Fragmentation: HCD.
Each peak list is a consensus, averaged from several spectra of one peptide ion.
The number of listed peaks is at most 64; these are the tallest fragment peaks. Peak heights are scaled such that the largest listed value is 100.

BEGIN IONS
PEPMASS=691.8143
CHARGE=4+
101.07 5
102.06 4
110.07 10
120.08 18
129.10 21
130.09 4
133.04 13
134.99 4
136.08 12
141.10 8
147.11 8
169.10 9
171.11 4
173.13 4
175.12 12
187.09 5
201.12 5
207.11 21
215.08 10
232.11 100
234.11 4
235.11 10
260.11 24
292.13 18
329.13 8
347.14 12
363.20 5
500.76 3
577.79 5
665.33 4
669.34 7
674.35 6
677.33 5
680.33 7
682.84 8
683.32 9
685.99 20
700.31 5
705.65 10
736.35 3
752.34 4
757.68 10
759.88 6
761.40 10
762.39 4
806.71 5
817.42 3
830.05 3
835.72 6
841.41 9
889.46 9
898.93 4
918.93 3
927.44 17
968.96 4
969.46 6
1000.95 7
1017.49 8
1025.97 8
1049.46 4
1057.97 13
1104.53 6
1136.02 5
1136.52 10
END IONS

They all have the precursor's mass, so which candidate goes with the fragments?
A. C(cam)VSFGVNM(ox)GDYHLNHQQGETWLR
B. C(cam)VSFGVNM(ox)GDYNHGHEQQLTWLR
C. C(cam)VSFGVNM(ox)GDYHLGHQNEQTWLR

A, namely C(cam)VSFGVNM(ox)GDYHLNHQQGETWLR. The matched b and y ions number 17 for A, 14 for B and 14 for C.

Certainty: 0.99
Peak annotations:
- 101.07: immonium Q
- 102.06: immonium E
- 110.07: immonium H
- 120.08: immonium F
- 133.04: a1
- 136.08: immonium Y
- 175.12: y1
- 207.11: int SF-CO
- 232.11: a2
- 235.11: int SF
- 260.11: b2
- 292.13: int SFG
- 329.13: b3-H2O
- 347.14: b3
- 577.79: y9^2
- 682.84: y11-NH3^2
- 705.65: y17^3
- 757.68: y19^3
- 759.88: y12^2
- 761.40: y6
- 762.39: y6 13C
- 806.71: y20^3
- 835.72: y21^3
- 841.41: y13^2
- 889.46: y7
- 898.93: y14^2
- 918.93: y15-NH3^2
- 927.44: y15^2
- 968.96: y16-CH4SO^2
- 969.46: y16-CH4SO^2 13C
- 1000.95: y16^2
- 1025.97: y17-CH4SO^2
- 1049.46: y17-NH3^2
- 1057.97: y17^2
- 1136.02: y19^2
- 1136.52: y19^2 13C